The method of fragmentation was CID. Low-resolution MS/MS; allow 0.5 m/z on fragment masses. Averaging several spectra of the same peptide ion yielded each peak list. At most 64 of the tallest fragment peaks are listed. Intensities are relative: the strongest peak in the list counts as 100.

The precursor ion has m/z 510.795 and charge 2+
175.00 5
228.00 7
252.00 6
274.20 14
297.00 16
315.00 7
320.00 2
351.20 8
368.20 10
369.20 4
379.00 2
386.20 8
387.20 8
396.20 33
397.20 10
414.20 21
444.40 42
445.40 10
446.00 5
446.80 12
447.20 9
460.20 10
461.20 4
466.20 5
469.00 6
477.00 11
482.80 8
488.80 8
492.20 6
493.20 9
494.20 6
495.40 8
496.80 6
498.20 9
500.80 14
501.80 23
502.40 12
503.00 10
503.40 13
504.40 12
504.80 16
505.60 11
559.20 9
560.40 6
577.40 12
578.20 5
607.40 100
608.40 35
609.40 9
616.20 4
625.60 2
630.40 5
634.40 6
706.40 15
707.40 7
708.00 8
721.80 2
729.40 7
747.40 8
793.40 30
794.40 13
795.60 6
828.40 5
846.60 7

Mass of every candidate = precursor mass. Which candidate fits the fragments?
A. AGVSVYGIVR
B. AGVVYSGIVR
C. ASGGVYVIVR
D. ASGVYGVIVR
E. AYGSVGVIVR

AGVSVYGIVR, candidate A.

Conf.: 99%
Assignments: 175.00 = y(1), 228.00 = b(3), 274.20 = y(2), 387.20 = y(3), 396.20 = b(5)-H2O, 397.20 = b(5)-H2O isotope, 414.20 = b(5), 444.40 = y(4), 445.40 = y(4) isotope, 446.80 = y(8)++, 501.80 = prec-H2O++, 559.20 = b(6)-H2O, 577.40 = b(6), 607.40 = y(5), 608.40 = y(5) isotope, 634.40 = b(7), 706.40 = y(6), 707.40 = y(6) isotope, 729.40 = b(8)-H2O, 747.40 = b(8), 793.40 = y(7), 794.40 = y(7) isotope, 828.40 = b(9)-H2O, 846.60 = b(9)